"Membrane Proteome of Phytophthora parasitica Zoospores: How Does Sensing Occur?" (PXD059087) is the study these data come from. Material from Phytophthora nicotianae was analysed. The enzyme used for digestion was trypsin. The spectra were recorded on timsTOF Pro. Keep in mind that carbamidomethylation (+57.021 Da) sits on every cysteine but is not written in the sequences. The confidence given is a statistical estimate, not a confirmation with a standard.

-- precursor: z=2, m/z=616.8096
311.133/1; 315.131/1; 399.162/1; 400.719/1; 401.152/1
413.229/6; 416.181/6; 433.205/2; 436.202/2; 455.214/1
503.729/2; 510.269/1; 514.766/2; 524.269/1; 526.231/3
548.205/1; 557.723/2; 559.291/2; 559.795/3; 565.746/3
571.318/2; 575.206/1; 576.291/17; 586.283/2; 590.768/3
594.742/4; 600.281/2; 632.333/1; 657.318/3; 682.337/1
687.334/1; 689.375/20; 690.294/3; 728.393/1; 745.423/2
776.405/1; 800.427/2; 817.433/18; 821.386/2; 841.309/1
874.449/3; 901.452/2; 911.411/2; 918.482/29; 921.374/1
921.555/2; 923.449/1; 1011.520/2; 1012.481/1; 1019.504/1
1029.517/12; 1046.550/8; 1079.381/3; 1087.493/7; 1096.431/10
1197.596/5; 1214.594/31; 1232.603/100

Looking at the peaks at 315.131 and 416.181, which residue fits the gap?
The residue mass of threonine (T) is 101.048, which matches the gap of 101.050.

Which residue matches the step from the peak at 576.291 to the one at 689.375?
Difference 113.084, in line with leucine or isoleucine (L/I) (residue mass 113.084).

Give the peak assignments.
413.229 [y3+], 576.291 [y4+], 689.375 [y5+], 817.433 [y6+], 918.482 [y7+], 1046.550 [y8+], 559.291 [y9++], 315.131 [b3+], 416.181 [b4+], 657.318 [b6+], 901.452 [y7-NH3+], 1029.517 [y8-NH3+], 514.766 [y8-H2O++], 526.231 [b5-H2O+], 1232.603 [p+]

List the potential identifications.
DAQTQLYTHR (0.99)

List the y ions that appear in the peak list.
y3, y4, y5, y6, y7, y8 and y9.